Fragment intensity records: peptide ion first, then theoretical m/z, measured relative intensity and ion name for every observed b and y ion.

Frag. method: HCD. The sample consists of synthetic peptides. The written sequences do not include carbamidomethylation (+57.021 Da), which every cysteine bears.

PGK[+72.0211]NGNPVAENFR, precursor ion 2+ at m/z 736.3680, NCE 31
175.119 6 y(1)
322.187 1 y(2)
355.198 6 b(3)
369.182 3 b(7)(2+)
436.230 3 y(3)
454.235 1 b(9)(2+)
469.241 3 b(4)
502.251 1 y(9)(2+)
526.262 2 b(5)
565.273 2 y(4)
636.310 5 y(5)
640.305 4 b(6)
649.312 1 b(12)(2+)
659.331 1 y(11)(2+)
687.842 1 y(12)(2+)
735.378 2 y(6)
737.358 100 b(7)
832.431 11 y(7)
946.474 3 y(8)
1003.496 4 y(9)
1036.506 1 b(10)
1117.538 4 y(10)
1150.549 1 b(11)
1297.617 1 b(12)
1374.676 1 y(12)

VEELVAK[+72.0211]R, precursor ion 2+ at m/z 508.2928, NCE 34
175.119 100 y(1)
229.118 91 b(2)
358.161 19 b(3)
375.235 75 y(2)
394.237 5 y(6)(2+)
446.272 60 y(3)
471.245 3 b(4)
545.341 60 y(4)
658.425 49 y(5)
787.467 97 y(6)
916.510 30 y(7)

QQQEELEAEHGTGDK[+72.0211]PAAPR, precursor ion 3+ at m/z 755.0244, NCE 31
175.119 100 y(1)
257.124 23 b(2)
272.172 52 y(2)
343.209 14 y(3)
356.211 1 y(6)(2+)
414.246 10 y(4)
442.235 3 y(8)(2+)
511.299 54 y(5)
514.226 1 b(4)
589.799 33 y(11)(2+)
654.321 10 y(12)(2+)
689.839 31 y(13)(2+)
690.805 3 b(12)(2+)
711.415 82 y(6)
810.902 30 y(15)(2+)
826.442 2 y(7)
875.424 23 y(16)(2+)
883.463 19 y(8)
925.414 3 b(16)(2+)
939.945 17 y(17)(2+)
984.511 17 y(9)
1003.974 13 y(18)(2+)
1041.532 53 y(10)
1178.591 11 y(11)
1378.671 1 y(13)
1380.603 1 b(12)
1507.714 1 y(14)

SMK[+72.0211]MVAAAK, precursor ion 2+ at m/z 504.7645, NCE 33
147.113 38 y(1)
218.150 23 y(2)
219.080 12 b(2)
230.150 13 y(5)(2+)
289.187 25 y(3)
360.224 43 y(4)
395.728 17 y(7)(2+)
419.196 35 b(3)
459.293 43 y(5)
461.248 13 y(8)(2+)
550.236 3 b(4)
590.333 86 y(6)
790.449 100 y(7)
791.379 2 b(7)
921.490 6 y(8)

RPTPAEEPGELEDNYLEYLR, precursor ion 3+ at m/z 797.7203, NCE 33
175.119 34 y(1)
254.161 7 b(2)
288.203 8 y(2)
355.209 6 b(3)
391.196 3 b(7)(2+)
439.722 3 b(8)(2+)
451.266 27 y(3)
452.262 7 b(4)
468.233 5 b(9)(2+)
523.299 9 b(5)
532.754 6 b(10)(2+)
543.267 3 y(8)(2+)
580.309 27 y(4)
652.341 31 b(6)
693.393 48 y(5)
711.331 3 b(13)(2+)
781.384 100 b(7)
805.888 7 y(13)(2+)
849.884 7 b(15)(2+)
856.456 20 y(6)
935.458 18 b(9)
970.499 24 y(7)
1064.501 64 b(10)
1069.500 3 y(18)(2+)
1085.526 46 y(8)
1177.585 13 b(11)
1214.569 41 y(9)
1306.627 6 b(12)
1327.653 20 y(10)
1421.654 5 b(13)
1456.695 3 y(11)
1513.717 6 y(12)

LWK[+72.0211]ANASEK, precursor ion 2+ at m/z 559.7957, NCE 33
147.113 15 y(1)
276.155 5 y(2)
300.171 17 b(2)
363.187 10 y(3)
410.214 4 y(7)(2+)
434.225 7 y(4)
500.287 7 b(3)
503.254 20 y(8)(2+)
548.267 14 y(5)
619.305 64 y(6)
819.421 100 y(7)
1005.500 13 y(8)

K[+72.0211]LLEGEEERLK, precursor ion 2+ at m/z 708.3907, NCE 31
147.113 22 y(1)
260.197 8 y(2)
314.207 100 b(2)
416.298 4 y(3)
427.292 37 b(3)
430.727 1 y(7)(2+)
545.341 8 y(4)
551.791 15 y(9)(2+)
556.334 8 b(4)
578.796 2 b(9)(2+)
608.333 4 y(10)(2+)
613.356 3 b(5)
635.338 7 b(10)(2+)
674.383 7 y(5)
742.398 4 b(6)
803.426 8 y(6)
860.447 31 y(7)
989.490 18 y(8)
1102.574 5 y(9)

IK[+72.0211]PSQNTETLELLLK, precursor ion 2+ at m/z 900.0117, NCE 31
147.113 19 y(1)
260.197 17 y(2)
314.207 100 b(2)
373.281 3 y(3)
411.260 1 b(3)
421.224 1 b(7)(2+)
486.365 8 y(4)
536.269 1 b(9)(2+)
615.408 11 y(5)
626.351 2 b(5)
651.369 3 y(11)(2+)
694.885 1 y(12)(2+)
713.875 3 b(12)(2+)
728.492 7 y(6)
743.412 53 y(13)(2+)
829.539 14 y(7)
843.470 16 y(14)(2+)
958.582 9 y(8)
1059.630 11 y(9)
1071.532 2 b(9)
1173.672 21 y(10)
1184.616 1 b(10)
1301.731 7 y(11)
1313.658 4 b(11)
1388.763 18 y(12)
1485.816 72 y(13)
1539.826 1 b(13)

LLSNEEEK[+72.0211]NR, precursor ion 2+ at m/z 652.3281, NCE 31
175.119 33 y(1)
227.175 46 b(2)
289.162 12 y(2)
314.207 6 b(3)
438.707 1 y(6)(2+)
489.278 22 y(3)
618.321 20 y(4)
747.363 45 y(5)
876.406 16 y(6)
990.449 29 y(7)
1077.481 100 y(8)
1190.565 6 y(9)